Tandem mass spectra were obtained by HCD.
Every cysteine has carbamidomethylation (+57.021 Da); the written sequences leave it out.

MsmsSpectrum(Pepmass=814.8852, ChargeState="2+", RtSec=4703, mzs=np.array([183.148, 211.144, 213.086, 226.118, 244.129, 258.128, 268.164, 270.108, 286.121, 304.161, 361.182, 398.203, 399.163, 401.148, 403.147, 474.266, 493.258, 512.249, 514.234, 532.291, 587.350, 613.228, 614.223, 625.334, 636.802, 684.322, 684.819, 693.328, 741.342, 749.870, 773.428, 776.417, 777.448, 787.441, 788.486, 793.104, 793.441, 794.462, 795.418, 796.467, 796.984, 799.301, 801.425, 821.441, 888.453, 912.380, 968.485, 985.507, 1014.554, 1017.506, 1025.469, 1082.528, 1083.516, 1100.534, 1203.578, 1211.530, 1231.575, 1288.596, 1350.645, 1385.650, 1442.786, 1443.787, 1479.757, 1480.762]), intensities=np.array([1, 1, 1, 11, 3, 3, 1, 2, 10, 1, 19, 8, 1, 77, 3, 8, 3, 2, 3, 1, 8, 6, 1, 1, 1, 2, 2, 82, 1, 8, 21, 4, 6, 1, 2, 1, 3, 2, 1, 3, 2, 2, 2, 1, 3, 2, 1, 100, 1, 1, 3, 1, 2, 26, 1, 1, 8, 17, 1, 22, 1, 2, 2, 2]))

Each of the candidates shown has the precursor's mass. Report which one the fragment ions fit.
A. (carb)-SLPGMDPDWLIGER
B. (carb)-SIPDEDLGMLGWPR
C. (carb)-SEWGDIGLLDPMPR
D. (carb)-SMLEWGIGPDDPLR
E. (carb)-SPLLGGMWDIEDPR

Option A: (carb)-SLPGMDPDWLIGER. Counting the matched b and y ions gives 16 for A, 5 for B, 1 for C, 1 for D and 2 for E.

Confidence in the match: confident
Matched peaks:
985.507  y8
693.328  y12(2+)
401.148  internal PGMD
1100.534  y9
1385.650  y12
773.428  y6
361.182  y3
1288.596  y11
226.118  b2-H2O
286.121  internal PGM
398.203  b4
474.266  y4
749.870  y13(2+)
587.350  y5
1231.575  y10
613.228  internal PGMDPD
493.258  y8(2+)
888.453  y7
244.129  b2
512.249  internal PDWL
684.819  y12-NH3(2+)
684.322  y12-H2O(2+)
1083.516  y9-NH3
211.144  internal LP
625.334  internal PDWLI
304.161  y2
213.086  internal DP
968.485  y8-NH3
399.163  internal PDW
268.164  internal LPG
183.148  internal LP-CO
1082.528  y9-H2O